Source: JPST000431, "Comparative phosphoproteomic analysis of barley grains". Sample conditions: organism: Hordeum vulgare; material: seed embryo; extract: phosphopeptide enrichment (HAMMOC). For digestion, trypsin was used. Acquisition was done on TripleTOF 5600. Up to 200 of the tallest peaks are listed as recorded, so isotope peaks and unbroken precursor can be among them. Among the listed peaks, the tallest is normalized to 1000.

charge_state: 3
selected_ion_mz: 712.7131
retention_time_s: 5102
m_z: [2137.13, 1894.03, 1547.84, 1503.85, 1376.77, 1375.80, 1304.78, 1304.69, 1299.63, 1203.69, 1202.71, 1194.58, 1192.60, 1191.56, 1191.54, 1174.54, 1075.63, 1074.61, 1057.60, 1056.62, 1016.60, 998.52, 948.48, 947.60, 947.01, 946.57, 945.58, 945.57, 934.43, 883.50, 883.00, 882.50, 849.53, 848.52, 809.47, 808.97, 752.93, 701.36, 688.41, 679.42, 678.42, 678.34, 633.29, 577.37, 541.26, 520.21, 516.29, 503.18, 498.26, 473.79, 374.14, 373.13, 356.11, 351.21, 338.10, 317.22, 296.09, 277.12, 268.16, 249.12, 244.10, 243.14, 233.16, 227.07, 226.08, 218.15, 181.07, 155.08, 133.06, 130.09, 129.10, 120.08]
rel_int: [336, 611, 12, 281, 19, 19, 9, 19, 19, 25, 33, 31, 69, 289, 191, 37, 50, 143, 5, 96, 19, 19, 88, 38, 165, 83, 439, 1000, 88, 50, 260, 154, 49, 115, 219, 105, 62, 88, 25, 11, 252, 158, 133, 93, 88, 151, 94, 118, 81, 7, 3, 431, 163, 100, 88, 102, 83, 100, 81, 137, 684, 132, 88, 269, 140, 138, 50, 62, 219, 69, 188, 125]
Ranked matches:
1. DQEFIEATKEPGITFLVAK: confident, 99%
Calculated monoisotopic mass: 2135.1150 Da; Explained intensity: 58%; Cleavages seen: 12 of 18; Order not shown by the fragments: D1-Q2, E6-T8, G12-I13, F15-L16, A18-K19
Ion assignments: y2 = 218.15 | y3 = 317.22 | y5 = 577.37 | y6 = 678.42 | y8 = 848.52 | y9 = 945.58 | y10 = 1074.61 | y11 = 1202.71 | y14 = 1503.85 | y15^2 = 808.97 | y16^2 = 882.50 | y17^2 = 947.01 | b2 = 244.10 | b3 = 373.13 | b4 = 520.21 | b5 = 633.29 | b8 = 934.43 | b10 = 1191.56 | y1-18 = 129.10 | y1-17 = 130.09 | y10-18 = 1056.62 | y10-17 = 1057.60 | b2-18 = 226.08 | b2-17 = 227.07 | b3-17 = 356.11 | b4-17 = 503.18 | b10-17 = 1174.54 | int. PG = 155.08 | int. IE = 243.14 | int. TF = 249.12 | int. PGI = 268.16 | int. PGITF = 516.29 | imm. F = 120.08 | y6+i = 679.42 | y16^2+i = 883.00 | y16^2+2i = 883.50